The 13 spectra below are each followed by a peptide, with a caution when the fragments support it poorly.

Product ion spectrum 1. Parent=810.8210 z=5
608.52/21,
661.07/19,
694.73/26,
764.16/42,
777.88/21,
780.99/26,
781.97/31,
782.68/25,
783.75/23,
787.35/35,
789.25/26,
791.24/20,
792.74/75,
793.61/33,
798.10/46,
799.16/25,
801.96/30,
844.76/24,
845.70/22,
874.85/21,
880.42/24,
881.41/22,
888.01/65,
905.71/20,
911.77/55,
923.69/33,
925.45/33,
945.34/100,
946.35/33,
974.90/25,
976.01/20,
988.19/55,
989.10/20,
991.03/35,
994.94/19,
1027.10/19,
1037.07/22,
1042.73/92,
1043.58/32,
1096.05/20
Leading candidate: DKIHSVGSVYETAEELVELVTGKPM(+15.99)DTGLYLGHLTTK isolated at M+3
Estimated confidence: 0.90
Molecular formula: C179H288N44O60S; Source protein: Carboxypeptidase Taq (SELMODRAFT_96387, D8RLJ1); Precursor neutral mass: 4049.069 Da (M+3 peak)
Interpreted peaks:
- b11++, 608.52
- y14++, 781.97
- y23+++, 844.76
- b9, 923.69
- y18++, 974.90
- y27+++, 988.19
- y20++, 1096.05

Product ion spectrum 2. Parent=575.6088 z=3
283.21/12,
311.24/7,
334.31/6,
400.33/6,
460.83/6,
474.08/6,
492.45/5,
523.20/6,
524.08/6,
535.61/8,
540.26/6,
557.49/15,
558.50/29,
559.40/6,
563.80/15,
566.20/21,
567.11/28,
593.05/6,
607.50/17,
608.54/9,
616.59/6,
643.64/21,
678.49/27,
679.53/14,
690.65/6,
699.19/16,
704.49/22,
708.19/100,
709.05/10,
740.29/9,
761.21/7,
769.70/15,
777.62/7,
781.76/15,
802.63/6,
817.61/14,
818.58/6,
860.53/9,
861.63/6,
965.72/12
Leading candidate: GKPGM(+15.99)SDEQVADFVAR isolated at M+2
Estimated confidence: 0.60
Next best: GKPGM(+15.99)SDEQ(+0.98)VADFVAR isolated at M+1 (0.10); other (0.30)
Deamidation and a 13C precursor both add about 1 Da.
Precursor neutral mass: 1723.805 Da (M+2 peak)
Interpreted peaks (best match):
- b3, 283.21
- b9++, 474.08
- y4, 492.45
- b6-NH3, 557.49
- y5, 607.50
- y5 iso1, 608.54
- b12++, 616.59
- y6, 678.49
- y6 iso1, 679.53
- y14++, 769.70
- y7, 777.62

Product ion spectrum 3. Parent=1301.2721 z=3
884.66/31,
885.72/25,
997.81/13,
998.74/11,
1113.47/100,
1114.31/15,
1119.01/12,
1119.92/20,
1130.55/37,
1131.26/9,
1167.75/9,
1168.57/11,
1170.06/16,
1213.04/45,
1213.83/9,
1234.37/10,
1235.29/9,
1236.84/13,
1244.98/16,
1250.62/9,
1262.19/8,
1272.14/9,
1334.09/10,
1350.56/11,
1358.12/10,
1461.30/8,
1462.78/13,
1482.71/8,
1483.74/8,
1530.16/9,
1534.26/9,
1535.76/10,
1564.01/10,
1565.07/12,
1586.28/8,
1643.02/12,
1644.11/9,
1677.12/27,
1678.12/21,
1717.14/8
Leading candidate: DKEVMDIFEEPTELPPWISEEELDYYAQ(+0.98)ELSR
Estimated confidence: 0.35
Next best: other (0.65)
Precursor neutral mass: 3900.794 Da
Interpreted peaks:
- y18++, 1113.47
- b10, 1236.84
- y22++, 1334.09
- y24++, 1462.78
- b13, 1564.01
- b13 iso1, 1565.07
- b14, 1677.12
- b14 iso1, 1678.12

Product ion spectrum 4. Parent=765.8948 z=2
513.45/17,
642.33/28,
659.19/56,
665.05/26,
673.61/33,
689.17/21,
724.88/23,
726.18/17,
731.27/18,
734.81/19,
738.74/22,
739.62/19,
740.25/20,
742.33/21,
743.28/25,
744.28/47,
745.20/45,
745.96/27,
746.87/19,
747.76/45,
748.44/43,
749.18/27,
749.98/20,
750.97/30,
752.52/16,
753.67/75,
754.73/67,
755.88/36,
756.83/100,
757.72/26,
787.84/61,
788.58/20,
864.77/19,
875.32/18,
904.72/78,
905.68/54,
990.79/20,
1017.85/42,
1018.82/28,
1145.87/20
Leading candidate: no confident match
Precursor neutral mass: 1529.775 Da

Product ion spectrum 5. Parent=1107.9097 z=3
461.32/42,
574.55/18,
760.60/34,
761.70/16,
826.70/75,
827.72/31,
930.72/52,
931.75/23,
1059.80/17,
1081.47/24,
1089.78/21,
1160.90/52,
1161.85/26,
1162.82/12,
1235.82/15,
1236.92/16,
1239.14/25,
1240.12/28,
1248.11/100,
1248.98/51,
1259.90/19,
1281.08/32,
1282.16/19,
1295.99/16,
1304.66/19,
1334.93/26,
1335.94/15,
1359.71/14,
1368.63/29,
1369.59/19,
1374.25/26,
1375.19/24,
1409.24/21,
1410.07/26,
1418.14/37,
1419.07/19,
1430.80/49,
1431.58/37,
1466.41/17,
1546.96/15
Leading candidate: AVDSIVQIPVTLLEYSM(+15.99)N(+0.98)AVTEGIDAIANTR isolated at M+1
Estimated confidence: 0.90
Molecular formula: C144H238N36O51S; Precursor neutral mass: 3320.707 Da (M+1 peak)
Interpreted peaks:
- y4, 461.32
- y5, 574.55
- y7, 760.60
- y7 iso1, 761.70
- b8, 826.70
- b8 iso1, 827.72
- y9, 930.72
- y9 iso1, 931.75
- y10, 1059.80
- b20++, 1081.47
- y11, 1160.90
- y11 iso1, 1161.85
- b12, 1236.92
- y23++, 1248.11
- y12, 1259.90
- b24++, 1281.08
- y24-H2O++, 1295.99
- y24++, 1304.66
- b26++, 1374.25
- y26++, 1418.14
- b27++, 1430.80

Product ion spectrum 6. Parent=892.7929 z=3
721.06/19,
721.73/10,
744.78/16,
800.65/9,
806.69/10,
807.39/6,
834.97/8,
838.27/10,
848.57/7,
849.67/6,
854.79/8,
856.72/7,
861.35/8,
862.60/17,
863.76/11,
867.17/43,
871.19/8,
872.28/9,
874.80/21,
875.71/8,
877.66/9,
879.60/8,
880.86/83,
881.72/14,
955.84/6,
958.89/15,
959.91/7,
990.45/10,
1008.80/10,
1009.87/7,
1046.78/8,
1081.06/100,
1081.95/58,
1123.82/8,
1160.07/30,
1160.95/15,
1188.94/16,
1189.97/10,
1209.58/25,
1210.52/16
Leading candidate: QEVGTPFIQTNSLN(+0.98)VAQTFHSSIR isolated at M+1
Estimated confidence: 0.25
Next best: QEVGTPFIQTN(+0.98)SLNVAQTFHSSIR isolated at M+1 (0.25); QEVGTPFIQTNSLNVAQTFHSSIR isolated at M+2 (0.10); other (0.40)
Deamidation and a 13C precursor both add about 1 Da.
Precursor neutral mass: 2675.357 Da (M+1 peak)
Interpreted peaks (best match):
- b8, 872.28
- y17++, 958.89
- y9, 1046.78
- y19++, 1081.06
- y21++, 1160.07
- y22++, 1209.58

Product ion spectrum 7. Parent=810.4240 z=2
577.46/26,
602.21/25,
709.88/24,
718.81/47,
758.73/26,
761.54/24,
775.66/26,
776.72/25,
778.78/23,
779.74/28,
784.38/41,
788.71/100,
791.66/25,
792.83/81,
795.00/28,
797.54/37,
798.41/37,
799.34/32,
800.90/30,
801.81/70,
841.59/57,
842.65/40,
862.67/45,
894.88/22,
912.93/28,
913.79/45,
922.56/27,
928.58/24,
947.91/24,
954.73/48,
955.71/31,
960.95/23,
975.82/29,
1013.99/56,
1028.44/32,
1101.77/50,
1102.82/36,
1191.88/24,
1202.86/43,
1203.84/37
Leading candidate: GFVITFINTEANHR isolated at M+1
Estimated confidence: 0.45
Next best: other (0.55)
Precursor neutral mass: 1618.833 Da (M+1 peak)
Interpreted peaks:
- y10++, 602.21
- b7, 778.78
- y7, 841.59
- y8, 954.73
- y8 iso1, 955.71
- b9-H2O, 975.82
- y9, 1101.77
- y9 iso1, 1102.82
- y10, 1202.86
- y10 iso1, 1203.84

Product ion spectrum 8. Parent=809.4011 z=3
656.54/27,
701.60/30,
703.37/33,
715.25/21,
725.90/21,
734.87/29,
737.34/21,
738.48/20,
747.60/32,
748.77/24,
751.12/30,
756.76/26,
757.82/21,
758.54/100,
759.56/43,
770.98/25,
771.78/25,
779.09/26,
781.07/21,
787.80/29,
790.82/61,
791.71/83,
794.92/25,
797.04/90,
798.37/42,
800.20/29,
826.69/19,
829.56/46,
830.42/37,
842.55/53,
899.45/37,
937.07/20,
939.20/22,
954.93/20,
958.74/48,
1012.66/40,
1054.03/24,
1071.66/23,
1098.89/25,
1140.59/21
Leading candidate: LDQVEAGLSALGEALEAGFEDYK isolated at M+1
Estimated confidence: 0.75
Next best: other (0.25)
Precursor neutral mass: 2425.181 Da (M+1 peak)
Interpreted peaks:
- b6, 656.54
- y5, 701.60
- b15++, 734.87
- y6, 758.54
- y6 iso1, 759.56
- b8, 826.69
- y7, 829.56
- y8, 958.74
- y9, 1071.66

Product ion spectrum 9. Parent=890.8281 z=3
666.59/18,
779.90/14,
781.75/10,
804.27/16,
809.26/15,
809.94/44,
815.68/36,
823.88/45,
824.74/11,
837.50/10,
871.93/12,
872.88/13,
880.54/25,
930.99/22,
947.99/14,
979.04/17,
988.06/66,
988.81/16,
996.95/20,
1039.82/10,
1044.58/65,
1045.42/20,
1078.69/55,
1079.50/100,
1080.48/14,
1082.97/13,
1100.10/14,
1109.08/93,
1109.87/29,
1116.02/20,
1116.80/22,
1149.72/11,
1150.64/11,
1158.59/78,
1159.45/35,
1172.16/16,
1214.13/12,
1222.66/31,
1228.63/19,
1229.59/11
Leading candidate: LLQVEINTISSSFAGLGSLVSQ(+0.98)LHR
Estimated confidence: 0.50
Next best: LLQVEIN(+0.98)TISSSFAGLGSLVSQLHR (0.25); other (0.25)
Precursor neutral mass: 2669.462 Da
Interpreted peaks (best match):
- y23+++, 815.68
- y16++, 823.88
- b16++, 837.50
- y17++, 880.54
- y18++, 930.99
- y19++, 988.06
- y20++, 1044.58
- y21++, 1109.08
- y11-H2O or y22-H2O++, 1149.72
- y22++, 1158.59
- y23++, 1222.66

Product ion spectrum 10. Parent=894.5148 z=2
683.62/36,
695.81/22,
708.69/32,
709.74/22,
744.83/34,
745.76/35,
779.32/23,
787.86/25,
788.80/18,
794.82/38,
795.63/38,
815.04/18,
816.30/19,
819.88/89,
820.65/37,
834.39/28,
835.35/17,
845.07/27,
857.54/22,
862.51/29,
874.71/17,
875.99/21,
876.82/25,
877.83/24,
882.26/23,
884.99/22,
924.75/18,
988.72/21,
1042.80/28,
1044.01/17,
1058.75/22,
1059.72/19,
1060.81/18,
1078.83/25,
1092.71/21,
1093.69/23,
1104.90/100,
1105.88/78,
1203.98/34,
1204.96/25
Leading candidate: LKQDVVPFNFLTPLR isolated at M+1
Estimated confidence: 0.25
Next best: other (0.75)
Precursor neutral mass: 1787.015 Da (M+1 peak)
Interpreted peaks:
- b6, 683.62
- y9, 1104.90
- y9 iso1, 1105.88
- y10, 1203.98
- y10 iso1, 1204.96

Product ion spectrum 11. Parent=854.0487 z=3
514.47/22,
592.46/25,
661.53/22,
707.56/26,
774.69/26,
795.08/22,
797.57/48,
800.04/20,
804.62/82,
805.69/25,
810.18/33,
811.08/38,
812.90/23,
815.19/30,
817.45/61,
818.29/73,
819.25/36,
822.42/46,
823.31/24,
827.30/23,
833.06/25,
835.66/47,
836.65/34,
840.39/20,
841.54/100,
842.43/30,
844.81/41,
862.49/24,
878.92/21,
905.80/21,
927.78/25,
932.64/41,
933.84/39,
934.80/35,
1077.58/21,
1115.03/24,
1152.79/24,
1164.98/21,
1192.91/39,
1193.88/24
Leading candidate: no reliable match
Precursor neutral mass: 2559.124 Da

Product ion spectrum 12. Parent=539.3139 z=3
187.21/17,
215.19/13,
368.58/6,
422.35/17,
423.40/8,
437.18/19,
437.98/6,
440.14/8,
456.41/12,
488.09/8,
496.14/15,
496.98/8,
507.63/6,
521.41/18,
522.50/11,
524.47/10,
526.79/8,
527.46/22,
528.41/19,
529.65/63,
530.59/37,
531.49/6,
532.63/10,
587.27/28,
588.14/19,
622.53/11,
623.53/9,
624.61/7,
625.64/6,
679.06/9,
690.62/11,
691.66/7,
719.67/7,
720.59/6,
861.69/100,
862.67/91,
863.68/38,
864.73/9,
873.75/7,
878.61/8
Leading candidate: VDPKVPIEITVGAM(+15.99)K isolated at M+3
Estimated confidence: 0.90
Molecular formula: C72H125N17O22S; Precursor neutral mass: 1614.920 Da (M+3 peak)
Interpreted peaks:
- a2, 187.21
- b2, 215.19
- y7++, 368.58
- y4, 422.35
- b8++ or b4, 440.14
- y5, 521.41
- parent-H2O+++, 532.63
- y11++ or b11-H2O++, 587.27
- y6, 622.53
- b8, 878.61

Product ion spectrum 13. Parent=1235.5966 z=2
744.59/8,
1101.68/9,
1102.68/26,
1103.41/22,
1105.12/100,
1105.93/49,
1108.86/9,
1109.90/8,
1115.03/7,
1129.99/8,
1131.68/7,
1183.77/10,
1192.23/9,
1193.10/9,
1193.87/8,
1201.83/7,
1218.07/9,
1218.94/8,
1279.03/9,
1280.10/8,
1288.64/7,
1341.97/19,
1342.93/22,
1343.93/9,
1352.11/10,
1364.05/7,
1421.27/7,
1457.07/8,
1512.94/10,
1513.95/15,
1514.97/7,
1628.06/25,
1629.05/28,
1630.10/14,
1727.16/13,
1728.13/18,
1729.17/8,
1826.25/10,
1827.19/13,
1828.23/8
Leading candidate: YVPWVVVN(+0.98)GNPLYEDYGDIEK
Estimated confidence: 0.35
Next best: YVPWVVVNGN(+0.98)PLYEDYGDIEK (0.35); other (0.30)
Same sequence; the site is what is uncertain.
Precursor neutral mass: 2469.179 Da
Interpreted peaks (best match):
- b6, 744.59
- b10, 1129.99
- y9, 1131.68
- y11, 1341.97
- y13, 1512.94
- y14, 1628.06
- y14 iso1, 1629.05
- y15, 1727.16
- y15 iso1, 1728.13
- y16, 1826.25
- y16 iso1, 1827.19

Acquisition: The specimen is from Selaginella moellendorffii. The digesting enzyme was trypsin. MS used: Orbitrap Fusion Lumos. The fragment scans are low resolution (about ±0.5 m/z).